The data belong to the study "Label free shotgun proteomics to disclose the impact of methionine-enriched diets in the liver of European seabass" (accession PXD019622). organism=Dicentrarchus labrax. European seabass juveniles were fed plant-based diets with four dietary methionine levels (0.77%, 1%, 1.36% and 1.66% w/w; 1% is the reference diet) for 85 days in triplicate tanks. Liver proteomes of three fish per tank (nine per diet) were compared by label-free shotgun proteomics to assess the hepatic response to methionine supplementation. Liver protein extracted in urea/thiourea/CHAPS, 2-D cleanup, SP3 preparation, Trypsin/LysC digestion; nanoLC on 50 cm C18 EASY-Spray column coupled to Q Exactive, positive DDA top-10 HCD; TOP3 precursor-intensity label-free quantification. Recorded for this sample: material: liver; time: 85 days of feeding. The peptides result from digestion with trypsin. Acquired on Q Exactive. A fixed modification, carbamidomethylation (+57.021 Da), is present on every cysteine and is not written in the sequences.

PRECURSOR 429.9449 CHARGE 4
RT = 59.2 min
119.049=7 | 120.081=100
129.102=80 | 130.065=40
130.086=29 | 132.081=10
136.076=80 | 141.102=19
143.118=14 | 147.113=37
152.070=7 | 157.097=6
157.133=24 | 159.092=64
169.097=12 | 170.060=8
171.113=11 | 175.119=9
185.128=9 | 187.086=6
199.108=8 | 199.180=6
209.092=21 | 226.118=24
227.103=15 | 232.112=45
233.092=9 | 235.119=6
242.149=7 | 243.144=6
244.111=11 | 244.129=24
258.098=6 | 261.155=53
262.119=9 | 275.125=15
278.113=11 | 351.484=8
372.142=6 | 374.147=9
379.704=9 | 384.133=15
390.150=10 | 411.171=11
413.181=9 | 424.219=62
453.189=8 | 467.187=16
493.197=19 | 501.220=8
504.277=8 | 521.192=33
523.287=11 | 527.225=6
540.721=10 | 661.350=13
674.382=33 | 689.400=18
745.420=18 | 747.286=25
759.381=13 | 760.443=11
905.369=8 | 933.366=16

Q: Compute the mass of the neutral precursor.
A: From (m/z − 1.00728) × 4 we get 1715.750 Da.

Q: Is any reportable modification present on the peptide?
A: No reportable modification.

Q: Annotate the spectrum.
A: 120.081 [immonium F]; 129.102 [y1-H2O]; 130.086 [y1-NH3]; 136.076 [immonium Y]; 147.113 [y1]; 159.092 [immonium W]; 199.108 [internal PE-CO]; 209.092 [internal PE-H2O]; 227.103 [internal PE]; 235.119 [internal HP]; 243.144 [y2-H2O]; 244.129 [y2-NH3]; 261.155 [y2]; 262.119 [internal FN]; 275.125 [internal HH]; 278.113 [internal YN]; 374.147 [b6++]; 384.133 [b3]; 390.150 [internal DHH]; 413.181 [internal PEW]; 424.219 [y3]; 467.187 [b7++]; 493.197 [a4]; 501.220 [internal HHPE]; 521.192 [b4]; 523.287 [y4]; 540.721 [b8++]; 747.286 [b6]; 905.369 [a7]; 933.366 [b7]

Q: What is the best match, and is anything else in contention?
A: MDHHPEWFNVYNK
Conf.: 0.99